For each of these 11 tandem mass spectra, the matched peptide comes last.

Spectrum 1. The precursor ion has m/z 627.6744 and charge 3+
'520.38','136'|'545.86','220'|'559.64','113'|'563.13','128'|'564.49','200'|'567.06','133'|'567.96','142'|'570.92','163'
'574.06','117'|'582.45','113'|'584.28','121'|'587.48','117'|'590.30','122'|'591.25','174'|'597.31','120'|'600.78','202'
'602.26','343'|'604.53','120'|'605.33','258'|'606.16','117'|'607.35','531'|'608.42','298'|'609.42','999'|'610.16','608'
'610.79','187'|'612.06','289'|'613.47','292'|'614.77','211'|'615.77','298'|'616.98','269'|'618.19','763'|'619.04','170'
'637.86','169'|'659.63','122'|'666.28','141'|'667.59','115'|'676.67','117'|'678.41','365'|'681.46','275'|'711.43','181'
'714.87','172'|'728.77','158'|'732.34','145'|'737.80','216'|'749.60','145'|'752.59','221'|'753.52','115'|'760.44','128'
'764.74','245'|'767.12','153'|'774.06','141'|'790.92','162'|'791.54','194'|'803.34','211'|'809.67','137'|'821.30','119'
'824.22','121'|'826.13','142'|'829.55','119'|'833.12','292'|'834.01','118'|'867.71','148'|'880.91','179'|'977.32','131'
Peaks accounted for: y4 520.38 | y5 607.35 | y6 678.41 | y7 791.54 | y11^2+ 587.48 | y16^2+ 833.12 | b11^2+ 545.86 | b12^2+ 602.26 | b14^2+ 681.46
Peptide: TDVSFTGIGVLLASIMEK 99%
Monoisotopic mass: 1879.9965 Da
Explained intensity: 18%

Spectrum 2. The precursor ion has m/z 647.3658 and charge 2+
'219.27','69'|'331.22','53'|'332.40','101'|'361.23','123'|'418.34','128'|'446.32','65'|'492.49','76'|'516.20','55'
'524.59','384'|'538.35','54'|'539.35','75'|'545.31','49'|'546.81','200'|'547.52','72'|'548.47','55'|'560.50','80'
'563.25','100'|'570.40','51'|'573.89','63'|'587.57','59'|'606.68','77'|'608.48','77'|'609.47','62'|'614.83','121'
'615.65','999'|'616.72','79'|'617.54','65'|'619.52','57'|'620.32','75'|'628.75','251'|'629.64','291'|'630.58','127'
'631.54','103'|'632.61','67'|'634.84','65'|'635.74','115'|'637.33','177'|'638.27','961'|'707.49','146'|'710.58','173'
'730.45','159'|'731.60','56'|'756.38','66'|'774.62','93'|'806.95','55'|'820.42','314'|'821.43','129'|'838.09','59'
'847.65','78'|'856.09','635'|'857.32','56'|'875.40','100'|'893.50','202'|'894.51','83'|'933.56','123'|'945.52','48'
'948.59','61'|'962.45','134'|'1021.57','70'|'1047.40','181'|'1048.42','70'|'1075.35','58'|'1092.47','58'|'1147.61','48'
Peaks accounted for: y3 332.40 | y5 560.50 | y6 707.49 | y7 820.42 | y8 933.56 | y9 1047.40 | y9^2+ 524.59 | y10^2+ 573.89 | b3 361.23 | b5 587.57 | b7 847.65 | b8 962.45 | b10 1147.61 | b5-NH3 570.40 | b8-NH3 945.52 | a2 219.27 | a4 446.32 | p-H2O^2+ 638.27 | y7 isotope 821.43 | y9 isotope 1048.42
Peptide: FVNILM(ox)LDGKK 99%
Monoisotopic mass: 1292.7162 Da
Explained intensity: 36%

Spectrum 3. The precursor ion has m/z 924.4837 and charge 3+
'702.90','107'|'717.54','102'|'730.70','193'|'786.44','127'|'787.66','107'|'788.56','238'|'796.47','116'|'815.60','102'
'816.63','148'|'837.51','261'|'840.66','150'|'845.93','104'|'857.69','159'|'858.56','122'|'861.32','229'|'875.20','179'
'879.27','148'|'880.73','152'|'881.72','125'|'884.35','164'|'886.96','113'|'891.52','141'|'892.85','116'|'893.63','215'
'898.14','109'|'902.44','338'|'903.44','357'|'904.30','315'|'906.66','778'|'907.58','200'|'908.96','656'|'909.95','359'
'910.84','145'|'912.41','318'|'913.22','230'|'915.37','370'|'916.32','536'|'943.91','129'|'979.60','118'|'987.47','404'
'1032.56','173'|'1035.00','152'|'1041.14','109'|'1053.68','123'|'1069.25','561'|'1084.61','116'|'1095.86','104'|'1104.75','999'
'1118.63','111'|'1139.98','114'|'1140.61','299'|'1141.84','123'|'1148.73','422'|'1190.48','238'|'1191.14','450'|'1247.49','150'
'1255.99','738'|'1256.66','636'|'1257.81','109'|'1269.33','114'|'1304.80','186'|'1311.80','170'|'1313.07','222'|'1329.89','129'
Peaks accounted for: y9 1032.56 | y17^2+ 943.91 | y18^2+ 987.47 | y19^2+ 1069.25 | y20^2+ 1104.75 | y23^2+ 1255.99 | y24^2+ 1329.89 | b12 1311.80 | b21^2+ 1148.73 | b24^2+ 1313.07 | y16^2+ or y24^3+ 886.96
Peptide: IFMTAAYSDVVLNKGENSELLEISK 90%
Monoisotopic mass: 2770.4099 Da
Explained intensity: 26%

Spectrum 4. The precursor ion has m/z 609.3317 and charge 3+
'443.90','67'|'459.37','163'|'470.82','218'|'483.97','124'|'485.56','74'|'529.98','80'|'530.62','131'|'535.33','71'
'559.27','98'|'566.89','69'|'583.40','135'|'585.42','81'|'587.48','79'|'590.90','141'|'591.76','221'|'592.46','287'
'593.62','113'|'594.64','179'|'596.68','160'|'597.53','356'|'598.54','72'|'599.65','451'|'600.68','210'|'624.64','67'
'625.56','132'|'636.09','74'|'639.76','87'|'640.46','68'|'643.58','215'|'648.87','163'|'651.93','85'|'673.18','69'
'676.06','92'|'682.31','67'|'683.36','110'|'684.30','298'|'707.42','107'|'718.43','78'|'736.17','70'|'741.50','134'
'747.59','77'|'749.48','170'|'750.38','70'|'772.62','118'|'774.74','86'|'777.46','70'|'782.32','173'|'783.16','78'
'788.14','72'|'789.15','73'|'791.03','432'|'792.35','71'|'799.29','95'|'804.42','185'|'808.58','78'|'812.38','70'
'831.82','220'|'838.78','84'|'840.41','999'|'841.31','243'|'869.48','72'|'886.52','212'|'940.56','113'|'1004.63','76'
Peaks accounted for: y4 459.37 | y5 530.62 | y6 643.58 | y7 772.62 | y8 886.52 | y8^2+ 443.90 | y14^2+ 788.14 | b8 940.56 | b8^2+ 470.82 | b13^2+ 741.50 | b14^2+ 791.03 | b15^2+ 840.41 | a5 597.53 | b10^2+ or y11-H2O^2+ 592.46 | b5 or y6-H2O 625.56 | b11^2+ or y12-H2O^2+ 648.87
Peptide: HNFLLTDVNELANVVK 99%
Monoisotopic mass: 1824.9734 Da
Explained intensity: 40%

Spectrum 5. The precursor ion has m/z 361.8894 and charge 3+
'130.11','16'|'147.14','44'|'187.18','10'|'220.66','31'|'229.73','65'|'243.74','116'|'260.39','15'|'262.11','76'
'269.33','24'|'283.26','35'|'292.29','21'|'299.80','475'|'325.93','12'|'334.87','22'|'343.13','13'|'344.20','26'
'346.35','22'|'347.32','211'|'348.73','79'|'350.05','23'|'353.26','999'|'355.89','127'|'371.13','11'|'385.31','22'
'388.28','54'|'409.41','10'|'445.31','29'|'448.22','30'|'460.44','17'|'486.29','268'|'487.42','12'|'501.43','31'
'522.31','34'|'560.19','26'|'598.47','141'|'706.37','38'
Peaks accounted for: y1 147.14 | y3 388.28 | y4 501.43 | y5 598.47 | y5^2+ 299.80 | b3 385.31 | b4 486.29 | b4^2+ 243.74 | b5^2+ 292.29 | b6^2+ 348.73 | b5-H2O^2+ 283.26 | p-H2O^3+ 355.89 | b4 isotope 487.42
Peptide: DRLTPLQIK 99%
Monoisotopic mass: 1082.6448 Da
Explained intensity: 45%

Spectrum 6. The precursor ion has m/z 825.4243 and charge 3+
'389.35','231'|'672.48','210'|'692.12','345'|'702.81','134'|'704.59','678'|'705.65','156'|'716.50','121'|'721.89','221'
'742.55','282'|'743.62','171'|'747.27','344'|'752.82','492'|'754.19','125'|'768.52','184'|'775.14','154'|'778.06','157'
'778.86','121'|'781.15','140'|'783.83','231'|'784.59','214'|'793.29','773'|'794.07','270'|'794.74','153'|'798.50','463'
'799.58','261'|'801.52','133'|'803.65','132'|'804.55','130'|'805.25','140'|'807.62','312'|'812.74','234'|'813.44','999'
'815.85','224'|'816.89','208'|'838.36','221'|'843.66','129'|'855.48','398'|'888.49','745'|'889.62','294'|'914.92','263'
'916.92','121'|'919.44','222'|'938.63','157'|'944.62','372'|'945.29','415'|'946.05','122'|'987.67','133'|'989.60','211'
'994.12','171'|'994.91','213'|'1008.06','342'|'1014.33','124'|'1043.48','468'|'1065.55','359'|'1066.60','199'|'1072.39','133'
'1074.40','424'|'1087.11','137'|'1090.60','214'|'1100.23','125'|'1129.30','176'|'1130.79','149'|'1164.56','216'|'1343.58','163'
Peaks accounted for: y4 389.35 | y8 747.27 | y10 919.44 | y19^2+ 938.63 | b8 801.52 | b13 1343.58 | b14^2+ 721.89 | b18^2+ 914.92 | b20^2+ 1008.06 | b21^2+ 1043.48 | b22^2+ 1072.39 | b24^2+ 1164.56 | b17-H2O^2+ 855.48 | b13^2+ or a7 672.48
Peptide: VTPTTVTTEADNIVITATDAAGNAK 90%
Monoisotopic mass: 2473.2548 Da
Explained intensity: 21%

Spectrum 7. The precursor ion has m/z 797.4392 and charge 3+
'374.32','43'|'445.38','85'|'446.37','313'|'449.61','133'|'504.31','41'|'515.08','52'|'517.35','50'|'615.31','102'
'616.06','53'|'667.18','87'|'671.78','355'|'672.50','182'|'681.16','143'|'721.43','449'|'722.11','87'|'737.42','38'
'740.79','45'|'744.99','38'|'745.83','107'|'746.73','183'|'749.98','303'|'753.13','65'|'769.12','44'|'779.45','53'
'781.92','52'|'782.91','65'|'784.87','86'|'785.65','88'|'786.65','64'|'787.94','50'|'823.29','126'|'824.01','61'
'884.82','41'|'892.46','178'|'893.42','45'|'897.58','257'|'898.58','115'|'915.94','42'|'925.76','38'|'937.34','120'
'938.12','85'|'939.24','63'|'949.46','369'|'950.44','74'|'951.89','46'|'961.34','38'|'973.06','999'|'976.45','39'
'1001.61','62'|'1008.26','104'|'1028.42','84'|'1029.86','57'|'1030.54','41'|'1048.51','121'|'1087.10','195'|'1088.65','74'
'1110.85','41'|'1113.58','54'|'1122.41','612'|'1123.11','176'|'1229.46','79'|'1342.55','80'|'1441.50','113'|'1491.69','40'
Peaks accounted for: y4 446.37 | y5 517.35 | y8 892.46 | y9 949.46 | y10 1048.51 | y13^2+ 681.16 | y19^2+ 1001.61 | y21^2+ 1110.85 | b12 1229.46 | b12^2+ 615.31 | b13^2+ 671.78 | b14^2+ 721.43 | b15^2+ 749.98 | b16^2+ 823.29 | b18^2+ 937.34 | b19^2+ 973.06 | b21^2+ 1087.10 | b22^2+ 1122.41 | b22-H2O^2+ 1113.58 | y8 isotope 893.42 | y9 isotope 950.44
Peptide: AVAFINTEIAQALVGFDIADLAK 99%
Monoisotopic mass: 2389.2893 Da
Explained intensity: 59%

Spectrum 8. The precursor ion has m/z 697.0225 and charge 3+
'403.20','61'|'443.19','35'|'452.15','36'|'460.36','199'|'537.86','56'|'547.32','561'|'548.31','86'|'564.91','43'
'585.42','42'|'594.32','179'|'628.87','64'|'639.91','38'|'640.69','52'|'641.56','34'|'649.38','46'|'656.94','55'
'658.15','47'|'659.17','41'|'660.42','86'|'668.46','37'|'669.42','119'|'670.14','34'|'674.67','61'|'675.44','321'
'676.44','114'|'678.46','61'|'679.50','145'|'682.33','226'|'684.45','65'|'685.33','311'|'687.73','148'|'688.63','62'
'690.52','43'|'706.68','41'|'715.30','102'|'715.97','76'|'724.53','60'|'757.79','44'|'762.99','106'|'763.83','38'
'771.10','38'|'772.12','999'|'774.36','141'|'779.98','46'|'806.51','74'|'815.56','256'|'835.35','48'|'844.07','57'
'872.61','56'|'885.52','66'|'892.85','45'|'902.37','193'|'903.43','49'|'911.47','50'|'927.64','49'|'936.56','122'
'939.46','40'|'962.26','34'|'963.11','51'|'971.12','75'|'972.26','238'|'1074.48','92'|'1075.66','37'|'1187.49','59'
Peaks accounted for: y5 460.36 | y6 547.32 | y7 660.42 | y8 774.36 | y9 902.37 | y11^2+ 564.91 | y12^2+ 628.87 | y13^2+ 679.50 | y16^2+ 779.98 | b7 675.44 | b11 1074.48 | b12 1187.49 | b12^2+ 594.32 | b15^2+ 772.12 | b16^2+ 815.56 | b19^2+ 936.56 | b20^2+ 972.26 | b15-H2O^2+ 762.99 | b14^2+ or b8-NH3 715.30 | y6 isotope 548.31 | b7 isotope 676.44 | y9 isotope 903.43 | b11 isotope 1075.66
Peptide: TSVDQGSGTQLIQNISGGQAK 99%
Monoisotopic mass: 2088.0447 Da
Explained intensity: 62%

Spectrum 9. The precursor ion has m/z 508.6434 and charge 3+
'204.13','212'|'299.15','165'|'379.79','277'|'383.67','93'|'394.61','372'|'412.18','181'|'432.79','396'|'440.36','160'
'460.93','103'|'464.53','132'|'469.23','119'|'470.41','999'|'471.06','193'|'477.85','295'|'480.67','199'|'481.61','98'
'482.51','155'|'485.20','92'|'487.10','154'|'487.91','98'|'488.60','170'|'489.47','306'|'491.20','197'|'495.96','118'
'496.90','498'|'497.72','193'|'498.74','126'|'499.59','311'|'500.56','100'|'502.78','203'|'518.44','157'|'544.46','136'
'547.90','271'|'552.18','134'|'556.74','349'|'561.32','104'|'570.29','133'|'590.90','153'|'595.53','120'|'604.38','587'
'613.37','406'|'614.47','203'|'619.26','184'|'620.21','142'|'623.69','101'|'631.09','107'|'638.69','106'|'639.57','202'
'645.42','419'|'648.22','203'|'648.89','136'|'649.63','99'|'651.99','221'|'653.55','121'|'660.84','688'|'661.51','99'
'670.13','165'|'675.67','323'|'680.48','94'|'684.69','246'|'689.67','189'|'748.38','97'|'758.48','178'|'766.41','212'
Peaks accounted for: y2 204.13 | y5 544.46 | y6 645.42 | y7 758.48 | y7^2+ 379.79 | y9^2+ 477.85 | y11^2+ 556.74 | y12^2+ 613.37 | y13^2+ 670.13 | b3 299.15 | b4 412.18 | b5 469.23 | b6 570.29 | b8 766.41 | b9^2+ 440.36 | b12^2+ 604.38 | b13^2+ 660.84 | b14^2+ 689.67 | b11^2+ or y11-H2O^2+ 547.90
Peptide: ANIIGTPVLTNLLGK 99%
Monoisotopic mass: 1522.9083 Da
Explained intensity: 37%

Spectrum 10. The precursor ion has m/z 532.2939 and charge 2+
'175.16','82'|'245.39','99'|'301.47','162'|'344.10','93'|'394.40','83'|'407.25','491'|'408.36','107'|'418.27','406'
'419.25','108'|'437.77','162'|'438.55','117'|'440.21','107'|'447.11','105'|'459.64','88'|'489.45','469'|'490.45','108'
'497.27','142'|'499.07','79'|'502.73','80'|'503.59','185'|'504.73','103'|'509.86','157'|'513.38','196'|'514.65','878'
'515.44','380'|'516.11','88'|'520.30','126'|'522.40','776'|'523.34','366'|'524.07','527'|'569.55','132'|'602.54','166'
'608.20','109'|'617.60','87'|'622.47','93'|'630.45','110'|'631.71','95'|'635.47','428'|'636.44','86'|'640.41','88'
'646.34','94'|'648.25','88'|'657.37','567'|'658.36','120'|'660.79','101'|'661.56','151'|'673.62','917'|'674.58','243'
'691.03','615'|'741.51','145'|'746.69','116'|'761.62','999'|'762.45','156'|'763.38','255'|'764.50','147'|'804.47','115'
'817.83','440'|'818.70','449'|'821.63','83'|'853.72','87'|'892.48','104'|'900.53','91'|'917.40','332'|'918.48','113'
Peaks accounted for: y3 407.25 | y4 522.40 | y5 635.47 | y6 763.38 | y7 892.48 | b6 657.37 | b7 804.47 | b8 917.40 | b6-NH3 640.41 | b8-NH3 900.53 | y3 isotope 408.36 | y5 isotope 636.44 | b6 isotope 658.36 | y6 isotope 764.50 | b8 isotope 918.48
Peptide: GNEKLDFLK 99%
Monoisotopic mass: 1062.5710 Da
Explained intensity: 26%

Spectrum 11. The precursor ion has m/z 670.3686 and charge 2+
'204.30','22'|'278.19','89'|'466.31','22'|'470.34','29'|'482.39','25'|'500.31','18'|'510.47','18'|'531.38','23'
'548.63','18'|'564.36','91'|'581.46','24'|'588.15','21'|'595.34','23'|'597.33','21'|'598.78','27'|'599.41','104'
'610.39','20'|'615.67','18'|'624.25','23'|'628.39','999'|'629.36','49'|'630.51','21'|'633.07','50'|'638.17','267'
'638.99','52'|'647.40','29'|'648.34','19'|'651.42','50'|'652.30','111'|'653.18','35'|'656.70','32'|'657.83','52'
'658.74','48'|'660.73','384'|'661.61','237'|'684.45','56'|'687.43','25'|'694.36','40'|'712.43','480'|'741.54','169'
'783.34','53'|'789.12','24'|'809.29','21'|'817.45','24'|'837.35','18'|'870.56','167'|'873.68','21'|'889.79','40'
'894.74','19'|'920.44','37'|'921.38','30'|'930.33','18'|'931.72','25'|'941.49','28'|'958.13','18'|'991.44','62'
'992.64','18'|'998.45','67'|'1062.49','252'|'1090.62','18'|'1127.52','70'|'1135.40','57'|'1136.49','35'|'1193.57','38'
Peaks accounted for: y2 278.19 | y5 531.38 | y6 628.39 | y7 741.54 | y8 870.56 | y9 941.49 | y10 998.45 | y11 1127.52 | y11^2+ 564.36 | b5 470.34 | b6 599.41 | b7 712.43 | b8 809.29 | b11 1062.49 | b12 1193.57 | y6-H2O 610.39 | b6-H2O 581.46 | b7-H2O 694.36 | a7 684.45 | y6 isotope 629.36
Peptide: IVEGAELPPGVMK 99%
Monoisotopic mass: 1338.7217 Da
Explained intensity: 56%

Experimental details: Species in the dataset: Bathymodiolus thermophilus and Bathymodiolus azoricus. Digestion enzyme: trypsin. Low-resolution MS/MS; allow 0.5 m/z on fragment masses.